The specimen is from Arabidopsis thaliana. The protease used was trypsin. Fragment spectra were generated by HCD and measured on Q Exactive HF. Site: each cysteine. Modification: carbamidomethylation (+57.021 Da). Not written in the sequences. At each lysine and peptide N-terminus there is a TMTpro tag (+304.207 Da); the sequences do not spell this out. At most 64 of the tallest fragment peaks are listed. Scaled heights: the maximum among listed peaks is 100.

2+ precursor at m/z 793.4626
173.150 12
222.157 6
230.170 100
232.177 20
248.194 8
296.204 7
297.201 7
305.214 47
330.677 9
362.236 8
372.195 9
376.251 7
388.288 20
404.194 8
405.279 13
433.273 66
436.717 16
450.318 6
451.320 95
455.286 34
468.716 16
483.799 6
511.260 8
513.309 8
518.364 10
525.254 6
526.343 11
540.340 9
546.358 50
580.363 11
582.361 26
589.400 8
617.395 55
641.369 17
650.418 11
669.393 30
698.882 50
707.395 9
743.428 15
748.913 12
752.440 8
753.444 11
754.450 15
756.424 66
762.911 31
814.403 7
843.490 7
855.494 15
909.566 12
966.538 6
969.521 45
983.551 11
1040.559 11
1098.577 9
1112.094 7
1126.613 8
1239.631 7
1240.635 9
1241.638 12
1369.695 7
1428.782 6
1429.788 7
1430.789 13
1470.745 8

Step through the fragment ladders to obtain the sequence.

Precursor (2+) at m/z 793.4626: neutral mass 1584.911 Da.

With water plus a proton (19.018) as the starting point, the y ladder from the C-terminus reads:
y1 451.320: +432.302 = K(+304.21)
y2 580.363: +129.043 = E
y3 743.428: +163.065 = Y
y5 969.521: +226.093 = a gap, perhaps E + P
y6 1040.559: +71.038 = A
From the last y ion to the intact peptide (MH+): 545.36 = a gap, perhaps L/I + Q, after taking off the terminal +304.21

Reading from the N-terminal end, the b series starts at a proton (1.007):
b1 433.273: +432.266 = Q with the terminal +304.21
b2 546.358: +113.085 = L/I
b3 617.395: +71.037 = A
b5 843.490: +226.095 = a gap, perhaps E + P
What remains between the final b ion and the whole peptide (MH+, less water)? 724.42 = a gap of unknown composition

Sequence with mass gaps: QLA[226.095]YEK. Read L as L or I.

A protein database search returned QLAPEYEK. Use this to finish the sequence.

PE weighs 226.095, for the gap of 226.095.
The peptide's calculated mass is 1584.901 Da.

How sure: strong
What each peak is:
  305.214 intact tag
  405.279 a1+
  433.273 b1+
  451.320 y1+
  518.364 a2+
  546.358 b2+
  580.363 y2+
  589.400 a3+
  617.395 b3+
  743.428 y3+
  843.490 b5+
  969.521 y5+
  1040.559 y6+